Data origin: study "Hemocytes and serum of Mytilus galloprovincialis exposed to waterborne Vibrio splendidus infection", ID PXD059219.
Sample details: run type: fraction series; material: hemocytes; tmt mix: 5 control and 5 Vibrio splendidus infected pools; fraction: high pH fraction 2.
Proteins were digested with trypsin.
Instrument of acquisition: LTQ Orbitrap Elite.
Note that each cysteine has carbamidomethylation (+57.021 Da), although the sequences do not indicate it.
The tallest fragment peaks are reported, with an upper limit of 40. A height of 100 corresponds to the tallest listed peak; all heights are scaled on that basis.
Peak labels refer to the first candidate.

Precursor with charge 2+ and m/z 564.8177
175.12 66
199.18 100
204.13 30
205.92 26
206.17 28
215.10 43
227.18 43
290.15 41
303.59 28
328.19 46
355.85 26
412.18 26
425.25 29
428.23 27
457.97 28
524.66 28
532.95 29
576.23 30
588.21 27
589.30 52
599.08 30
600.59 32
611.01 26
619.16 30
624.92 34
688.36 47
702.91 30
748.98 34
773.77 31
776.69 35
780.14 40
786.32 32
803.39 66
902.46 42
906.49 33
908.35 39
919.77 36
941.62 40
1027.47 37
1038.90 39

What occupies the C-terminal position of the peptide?
That is arginine (R).

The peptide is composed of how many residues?
Residues: 10.

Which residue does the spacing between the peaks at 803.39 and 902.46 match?
The spacing of 99.07 matches valine (V), whose residue mass is 99.07.

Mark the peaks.
y1	175.12
a2	199.18
b2	227.18
y2	290.15
internal-LVD	328.19
y5	589.30
y6	688.36
y7	803.39
y8	902.46

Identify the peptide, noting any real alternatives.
{"LLVDVIGEDR": 0.99}